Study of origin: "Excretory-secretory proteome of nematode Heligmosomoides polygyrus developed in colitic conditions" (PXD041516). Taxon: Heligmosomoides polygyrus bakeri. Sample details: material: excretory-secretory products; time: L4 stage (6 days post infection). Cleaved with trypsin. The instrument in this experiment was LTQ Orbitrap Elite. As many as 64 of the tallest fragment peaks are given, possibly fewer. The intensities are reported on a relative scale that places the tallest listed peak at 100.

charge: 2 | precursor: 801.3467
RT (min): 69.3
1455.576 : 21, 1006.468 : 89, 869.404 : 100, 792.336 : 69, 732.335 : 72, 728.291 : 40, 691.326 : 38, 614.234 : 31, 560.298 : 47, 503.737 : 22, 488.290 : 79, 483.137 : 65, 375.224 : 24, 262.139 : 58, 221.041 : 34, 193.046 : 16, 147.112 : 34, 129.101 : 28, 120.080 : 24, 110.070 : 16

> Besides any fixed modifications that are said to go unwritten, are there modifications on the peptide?
Yes, it carries methylthio (MMTS) blocking on C1.

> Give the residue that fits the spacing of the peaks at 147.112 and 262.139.
Observed 115.027, residue mass 115.027, matched to aspartate (D).

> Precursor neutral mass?
1600.679 Da, i.e. (m/z − 1.00728) × 2.

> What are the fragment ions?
[(110.07, "immonium H"), (120.08, "immonium F"), (129.10, "y1-H2O"), (147.11, "y1"), (193.05, "a2"), (221.04, "b2"), (262.14, "y2"), (375.22, "y3"), (483.14, "b4"), (503.74, "y9(2+)"), (560.30, "y5"), (614.23, "b11(2+)"), (691.33, "y12(2+)"), (728.29, "b13(2+)"), (792.34, "prec-H2O(2+)"), (869.40, "y8"), (1006.47, "y9"), (1455.58, "b13")]

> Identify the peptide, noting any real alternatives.
C(mmts)AFDIHHGDGQLDK
Posterior probability: 99%
Could also be: none in contention

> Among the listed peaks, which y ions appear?
y1, y2, y3, y5, y8, y9 and y12.

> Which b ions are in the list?
b2, b4, b11 and b13.

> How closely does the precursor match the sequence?
+1.6 ppm, based on a calculated m/z of 801.3454.